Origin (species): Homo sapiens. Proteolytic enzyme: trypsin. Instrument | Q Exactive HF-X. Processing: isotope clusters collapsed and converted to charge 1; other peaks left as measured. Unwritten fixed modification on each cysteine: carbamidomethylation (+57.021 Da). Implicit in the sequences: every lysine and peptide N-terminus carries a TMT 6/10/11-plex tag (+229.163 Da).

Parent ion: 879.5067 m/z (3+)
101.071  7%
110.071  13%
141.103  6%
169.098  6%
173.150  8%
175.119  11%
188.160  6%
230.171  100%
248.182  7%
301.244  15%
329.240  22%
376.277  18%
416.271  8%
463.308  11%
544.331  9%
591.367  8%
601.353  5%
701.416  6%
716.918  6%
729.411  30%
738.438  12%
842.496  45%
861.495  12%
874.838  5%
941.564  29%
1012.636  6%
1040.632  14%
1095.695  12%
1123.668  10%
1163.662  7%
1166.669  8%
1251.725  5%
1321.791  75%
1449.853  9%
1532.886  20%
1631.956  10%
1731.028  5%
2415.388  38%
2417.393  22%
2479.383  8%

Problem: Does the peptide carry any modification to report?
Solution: Yes, the following: oxidation on M9.

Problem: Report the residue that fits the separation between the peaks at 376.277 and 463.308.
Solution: The spacing of 87.031 matches serine (S), whose residue mass is 87.032.

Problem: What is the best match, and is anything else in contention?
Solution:
1. VSQGQLVVM(ox)QPEKFQSK | 0.99

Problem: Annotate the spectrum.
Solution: imm(Q) (101.071) | cleaved tag (230.171) | a1+ (301.244) | b1+ (329.240) | y1+ (376.277) | b2+ (416.271) | y2+ (463.308) | b3+ (544.331) | y3+ (591.367) | b4+ (601.353) | a5+ (701.416) | y8-NH3++ (716.918) | b5+ (729.411) | y4+ (738.438) | b6+ (842.496) | b7+ (941.564) | a8+ (1012.636) | b8+ (1040.632) | y5+ (1095.695) | b9-CH4SO+ (1123.668) | b10-CH4SO+ (1251.725) | y7+ (1321.791) | y8+ (1449.853) | y9-CH4SO+ (1532.886) | y10-CH4SO+ (1631.956) | y11-CH4SO+ (1731.028)

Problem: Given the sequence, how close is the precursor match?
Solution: Against the calculated m/z of 879.5065, the error is +0.3 ppm.

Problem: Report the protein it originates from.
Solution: Protein disulfide-isomerase A4 (PDIA4, P13667), residues 350 to 366.

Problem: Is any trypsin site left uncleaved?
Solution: Yes: after K13 (1 in all).